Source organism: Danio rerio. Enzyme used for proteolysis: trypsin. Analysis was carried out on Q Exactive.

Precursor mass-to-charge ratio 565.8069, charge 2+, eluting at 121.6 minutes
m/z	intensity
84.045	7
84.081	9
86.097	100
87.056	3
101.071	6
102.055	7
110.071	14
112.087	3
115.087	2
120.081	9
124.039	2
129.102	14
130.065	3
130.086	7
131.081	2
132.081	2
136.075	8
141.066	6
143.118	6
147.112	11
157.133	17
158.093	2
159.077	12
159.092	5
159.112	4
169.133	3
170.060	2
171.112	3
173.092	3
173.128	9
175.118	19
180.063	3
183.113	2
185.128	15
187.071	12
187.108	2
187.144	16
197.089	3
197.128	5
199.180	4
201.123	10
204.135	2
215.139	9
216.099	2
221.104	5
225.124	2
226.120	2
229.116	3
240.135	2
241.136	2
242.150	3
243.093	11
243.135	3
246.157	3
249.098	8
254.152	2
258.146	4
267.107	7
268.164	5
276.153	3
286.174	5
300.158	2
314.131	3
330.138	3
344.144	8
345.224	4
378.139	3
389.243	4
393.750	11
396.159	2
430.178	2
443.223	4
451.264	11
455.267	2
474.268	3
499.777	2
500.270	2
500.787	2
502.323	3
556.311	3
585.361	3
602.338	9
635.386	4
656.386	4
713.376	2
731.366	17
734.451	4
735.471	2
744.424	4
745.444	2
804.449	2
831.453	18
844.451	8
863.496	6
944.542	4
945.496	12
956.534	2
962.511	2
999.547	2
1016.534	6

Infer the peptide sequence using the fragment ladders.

Precursor m/z = 565.8069, charge = 2+, neutral mass = 1129.599 Da.

y ladder from the C-terminus, baseline water + proton = 19.018:
y1 147.112: +128.094 = K
y2 276.153: +129.041 = E
y3 389.243: +113.090 = L/I
y4 502.323: +113.080 = L/I
y6 744.424: +242.101 = a mass that would fit N + Q
y7 831.453: +87.029 = S
y8 944.542: +113.089 = L/I
Subtracting the last y ion from MH+: 186.06 = a mass that would fit W, or A + D, or E + G

b ladder, read from the N-terminal end, beginning with a proton (1.007):
b? 187.071: +186.064 = a mass that would fit W, or A + D, or E + G
b? 300.158: +113.087 = L/I

Reading, N- to C-terminus: (186.064 Da)LS(242.101 Da)LLEK (unresolved stretches are given as masses). I and L are not distinguished.

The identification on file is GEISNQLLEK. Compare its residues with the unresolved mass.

186.064 = GE (calculated 186.064)
242.101 = NQ (calculated 242.102)
Peptide mass: 1129.598 Da (calculated).

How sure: 0.99
Fragment annotation:
immonium L/I	86.097
y(7)	831.453
y(1)-H2O	129.102
a(2)	159.077
b(2)	187.071
y(1)	147.112
immonium K-NH3	84.081
immonium E-H2O	84.045
immonium E	102.055
y(1)-NH3	130.086
immonium Q	101.071
y(6)	744.424
internal ISNQ	443.223
y(2)-H2O	258.146
y(3)	389.243
y(8)	944.542
y(4)	502.323
y(2)	276.153
immonium N	87.056
internal SNQ	330.138
b(3)	300.158